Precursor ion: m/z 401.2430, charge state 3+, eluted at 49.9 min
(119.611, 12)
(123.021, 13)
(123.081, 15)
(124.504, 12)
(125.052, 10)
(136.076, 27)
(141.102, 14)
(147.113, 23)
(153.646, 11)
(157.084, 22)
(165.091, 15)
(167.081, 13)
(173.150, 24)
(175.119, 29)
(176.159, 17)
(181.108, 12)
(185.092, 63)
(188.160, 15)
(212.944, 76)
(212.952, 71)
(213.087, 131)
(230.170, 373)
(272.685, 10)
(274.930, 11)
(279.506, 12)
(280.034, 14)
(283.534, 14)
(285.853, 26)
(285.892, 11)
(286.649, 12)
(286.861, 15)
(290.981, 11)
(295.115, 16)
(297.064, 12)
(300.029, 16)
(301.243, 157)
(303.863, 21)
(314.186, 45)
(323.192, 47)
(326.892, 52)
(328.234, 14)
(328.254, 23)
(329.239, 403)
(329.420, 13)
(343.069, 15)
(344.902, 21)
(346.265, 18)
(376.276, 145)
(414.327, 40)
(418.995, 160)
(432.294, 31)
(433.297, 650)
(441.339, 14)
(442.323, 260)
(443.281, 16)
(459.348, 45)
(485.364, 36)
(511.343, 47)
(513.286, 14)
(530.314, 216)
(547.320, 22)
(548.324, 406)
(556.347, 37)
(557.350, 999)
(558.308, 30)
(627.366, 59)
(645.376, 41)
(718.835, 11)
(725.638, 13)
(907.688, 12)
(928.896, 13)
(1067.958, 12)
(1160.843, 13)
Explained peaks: y1 at 376.276 | y2 at 433.297 | y3 at 548.324 | y4 at 645.376 | y4(2+) at 323.192 | b1 at 329.239 | b2 at 442.323 | b3 at 557.350 | y3-H2O at 530.314 | y4-H2O at 627.366 | y4-H2O(2+) at 314.186 | a1 at 301.243 | a2 at 414.327 | int DP-CO at 185.092 | int DP at 213.087 | intact tag at 230.170
Match: [TMT6plex]-VLDPDGK[TMT6plex]
Conf.: 99%
Mods: a TMT 6/10/11-plex tag on the N-terminus and a TMT 6/10/11-plex tag on K7
Theoretical neutral mass: 1200.7120 Da
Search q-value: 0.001
From protein: Myosin light chain 11 (MYL11, A0A9L0RRT1)
Position in protein: 136-142
Protein's organism: Equus caballus
Neutral mass: 1200.707 Da
Order not fixed by the main ion series: none

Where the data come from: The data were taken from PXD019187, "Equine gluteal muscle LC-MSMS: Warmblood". Sample from Equus caballus. Sample details: strain: Warmblood; material: gluteus medius muscle; mixed groups: myofibrillar myopathy and control horses in one TMT10 set; extract: RIPA buffer protein extract, tryptic peptides. Digest: trypsin. Acquisition was done on Q Exactive HF.